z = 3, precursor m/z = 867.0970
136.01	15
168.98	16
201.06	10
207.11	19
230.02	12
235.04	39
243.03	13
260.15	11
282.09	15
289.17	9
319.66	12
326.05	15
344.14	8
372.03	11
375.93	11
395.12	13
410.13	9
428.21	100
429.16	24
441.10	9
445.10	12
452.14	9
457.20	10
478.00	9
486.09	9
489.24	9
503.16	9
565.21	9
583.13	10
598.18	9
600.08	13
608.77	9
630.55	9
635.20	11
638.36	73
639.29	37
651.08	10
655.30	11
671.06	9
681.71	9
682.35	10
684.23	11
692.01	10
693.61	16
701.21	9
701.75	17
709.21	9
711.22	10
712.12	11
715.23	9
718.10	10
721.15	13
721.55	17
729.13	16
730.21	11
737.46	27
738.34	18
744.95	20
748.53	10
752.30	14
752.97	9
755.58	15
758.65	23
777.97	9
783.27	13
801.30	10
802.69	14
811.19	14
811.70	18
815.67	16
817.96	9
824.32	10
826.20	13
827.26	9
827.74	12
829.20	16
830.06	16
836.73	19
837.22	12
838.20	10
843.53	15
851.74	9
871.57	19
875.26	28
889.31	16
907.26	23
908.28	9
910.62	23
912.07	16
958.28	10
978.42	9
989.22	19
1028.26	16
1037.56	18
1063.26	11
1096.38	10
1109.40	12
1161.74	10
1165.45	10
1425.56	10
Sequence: AYVEGSDDPEVSLENQEVPLPAIK
Match confidence: 0.90
Not ruled out: none in contention
Mods: none; Calculated monoisotopic mass: 2598.2701 Da; Mass error: -0.4 ppm; Intensity explained: 25%; Protein match: DNA topoisomerase 1 (topA, Q11AC4); Protein positions: 439-462; Taxon: Trichodesmium erythraeum
Ion assignments: immonium Y at 136.01; a_2 at 207.11; b_2 at 235.04; y_2 at 260.15; y_4 at 428.21; y_4 iso1 at 429.16; y_6 at 638.36; y_6 iso1 at 639.29; b_13(2+) at 681.71; y_7 at 737.46; b_8 at 837.22; b_10 at 1063.26

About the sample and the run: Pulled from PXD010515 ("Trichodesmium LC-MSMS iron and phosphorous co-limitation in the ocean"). This sample is of Trichodesmium erythraeum IMS101 origin. Sample details: strain: IMS101. The protein sample was treated with trypsin for digestion. The experiment used Orbitrap Fusion as its mass spectrometer. The fragment scans are low resolution (about ±0.5 m/z).